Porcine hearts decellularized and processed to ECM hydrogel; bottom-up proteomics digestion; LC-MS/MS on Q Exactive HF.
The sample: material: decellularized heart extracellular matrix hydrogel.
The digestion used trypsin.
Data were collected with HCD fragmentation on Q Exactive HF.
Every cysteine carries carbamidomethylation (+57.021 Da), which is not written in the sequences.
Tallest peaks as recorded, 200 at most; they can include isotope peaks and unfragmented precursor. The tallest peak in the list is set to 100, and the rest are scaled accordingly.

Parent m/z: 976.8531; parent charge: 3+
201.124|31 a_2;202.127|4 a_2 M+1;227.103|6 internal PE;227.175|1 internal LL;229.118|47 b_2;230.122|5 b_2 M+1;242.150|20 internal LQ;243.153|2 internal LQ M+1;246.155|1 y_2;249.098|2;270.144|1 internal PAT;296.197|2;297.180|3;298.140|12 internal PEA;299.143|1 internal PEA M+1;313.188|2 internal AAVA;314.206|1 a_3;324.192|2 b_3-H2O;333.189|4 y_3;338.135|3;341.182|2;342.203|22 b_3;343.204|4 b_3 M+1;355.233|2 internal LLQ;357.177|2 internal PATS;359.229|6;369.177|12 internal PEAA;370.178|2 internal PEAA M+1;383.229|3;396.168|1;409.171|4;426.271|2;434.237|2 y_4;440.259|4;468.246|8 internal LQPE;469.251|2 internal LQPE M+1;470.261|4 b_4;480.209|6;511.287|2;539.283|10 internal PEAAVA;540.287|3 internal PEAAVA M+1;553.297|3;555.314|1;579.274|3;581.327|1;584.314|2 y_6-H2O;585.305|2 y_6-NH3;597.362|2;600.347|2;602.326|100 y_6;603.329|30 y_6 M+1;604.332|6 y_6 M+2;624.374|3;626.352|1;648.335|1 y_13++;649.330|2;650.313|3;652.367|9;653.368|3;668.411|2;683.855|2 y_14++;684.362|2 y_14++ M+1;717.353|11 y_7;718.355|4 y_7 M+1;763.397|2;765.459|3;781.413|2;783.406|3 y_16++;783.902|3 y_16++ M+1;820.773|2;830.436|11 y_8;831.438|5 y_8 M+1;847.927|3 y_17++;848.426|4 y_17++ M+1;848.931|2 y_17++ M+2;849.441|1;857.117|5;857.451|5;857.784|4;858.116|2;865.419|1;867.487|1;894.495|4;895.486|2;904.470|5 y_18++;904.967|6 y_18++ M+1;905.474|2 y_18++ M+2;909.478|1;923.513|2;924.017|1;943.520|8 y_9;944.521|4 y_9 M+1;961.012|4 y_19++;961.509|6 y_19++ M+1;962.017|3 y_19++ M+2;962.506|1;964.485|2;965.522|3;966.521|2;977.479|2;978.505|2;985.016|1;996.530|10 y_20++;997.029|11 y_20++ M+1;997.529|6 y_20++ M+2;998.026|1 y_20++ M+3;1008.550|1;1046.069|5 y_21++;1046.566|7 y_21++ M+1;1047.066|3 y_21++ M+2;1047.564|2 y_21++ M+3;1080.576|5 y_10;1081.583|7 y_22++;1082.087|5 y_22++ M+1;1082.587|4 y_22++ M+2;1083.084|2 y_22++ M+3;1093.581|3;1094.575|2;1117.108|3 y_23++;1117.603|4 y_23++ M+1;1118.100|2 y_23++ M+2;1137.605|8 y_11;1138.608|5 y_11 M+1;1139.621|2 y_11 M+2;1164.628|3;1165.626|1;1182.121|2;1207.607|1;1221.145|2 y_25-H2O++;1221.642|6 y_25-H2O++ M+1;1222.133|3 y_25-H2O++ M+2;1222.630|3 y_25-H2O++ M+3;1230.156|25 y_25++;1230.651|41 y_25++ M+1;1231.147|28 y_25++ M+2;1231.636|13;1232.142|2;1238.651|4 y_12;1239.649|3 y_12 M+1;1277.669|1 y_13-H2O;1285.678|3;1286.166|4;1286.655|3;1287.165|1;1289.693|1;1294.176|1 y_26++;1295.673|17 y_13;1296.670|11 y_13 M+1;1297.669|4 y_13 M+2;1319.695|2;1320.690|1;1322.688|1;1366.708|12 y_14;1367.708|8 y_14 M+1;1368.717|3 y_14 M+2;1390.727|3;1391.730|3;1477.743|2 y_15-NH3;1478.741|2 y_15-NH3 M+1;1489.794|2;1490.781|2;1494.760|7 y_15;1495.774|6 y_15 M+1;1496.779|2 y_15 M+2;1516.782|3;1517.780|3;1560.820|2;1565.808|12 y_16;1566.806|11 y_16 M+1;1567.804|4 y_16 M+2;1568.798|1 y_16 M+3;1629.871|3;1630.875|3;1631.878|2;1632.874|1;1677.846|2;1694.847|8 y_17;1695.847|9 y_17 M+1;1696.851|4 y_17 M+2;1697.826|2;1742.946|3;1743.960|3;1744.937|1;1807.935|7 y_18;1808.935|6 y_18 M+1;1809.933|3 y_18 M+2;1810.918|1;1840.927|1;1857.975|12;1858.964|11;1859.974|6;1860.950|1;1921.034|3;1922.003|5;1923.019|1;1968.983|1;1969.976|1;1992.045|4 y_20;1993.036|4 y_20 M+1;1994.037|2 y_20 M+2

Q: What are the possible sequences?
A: DLLQPEAAVALLEAQAGTGHIIDPATSAR (prob. 99%)

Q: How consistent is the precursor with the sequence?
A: Taking 976.8524 as the calculated m/z, the error equals +0.8 ppm.

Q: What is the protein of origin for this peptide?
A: Plectin (A0A8D0NHE9), residues 3806 to 3834; the same sequence is also encoded elsewhere (other genes: 27).

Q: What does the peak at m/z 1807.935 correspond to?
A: The identity of the m/z 1807.935 peak is y_18: the last 18 residues (LEAQAGTGHIIDPATSAR), charge 1+.

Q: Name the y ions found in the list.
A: y2, y3, y4, y6, y7, y8, y9, y10, y11, y12, y13, y14, y15, y16, y17, y18, y19, y20, y21, y22, y23, y25 and y26.